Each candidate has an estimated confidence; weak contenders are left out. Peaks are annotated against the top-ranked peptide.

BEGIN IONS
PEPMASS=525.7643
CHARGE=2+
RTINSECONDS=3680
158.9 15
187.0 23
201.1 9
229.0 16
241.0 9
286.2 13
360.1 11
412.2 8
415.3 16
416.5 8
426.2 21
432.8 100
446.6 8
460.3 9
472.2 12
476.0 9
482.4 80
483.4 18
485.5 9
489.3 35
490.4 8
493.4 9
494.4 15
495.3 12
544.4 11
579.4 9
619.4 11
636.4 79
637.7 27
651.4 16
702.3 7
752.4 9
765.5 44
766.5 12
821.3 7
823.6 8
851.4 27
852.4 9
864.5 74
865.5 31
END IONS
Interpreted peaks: y3 +NAR = 360.1 | y4 +E = 489.3 | y5 +F = 636.4 | y6 +E = 765.5 | y7 +V = 864.5 | y7^2+ = 432.8 | y8^2+ +V = 482.4 | b3 +SVV = 286.2 | b4 +E = 415.3 | y4-17 = 472.2 | y4 13C = 490.4 | y6 13C = 766.5 | y7 13C = 865.5
Candidate sequences:
1. SVVEFENAR	99%
Formula: C45H71N13O16; Calculated monoisotopic mass: 1049.5142 Da; Share of listed intensity explained: 61%; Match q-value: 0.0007; Neutral mass: 1049.514 Da

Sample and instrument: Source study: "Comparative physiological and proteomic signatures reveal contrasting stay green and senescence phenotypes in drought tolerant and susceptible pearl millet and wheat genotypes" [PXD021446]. The study's record names Triticum aestivum and [Pennisetum] glaucum subsp. monodii. The sample: extract: total protein, SDS-PAGE pre-fractionated, in-gel tryptic digest. enzyme=trypsin. Run on LTQ Orbitrap Elite, fragmented with CID. Fragment m/z values are accurate only to about 0.5.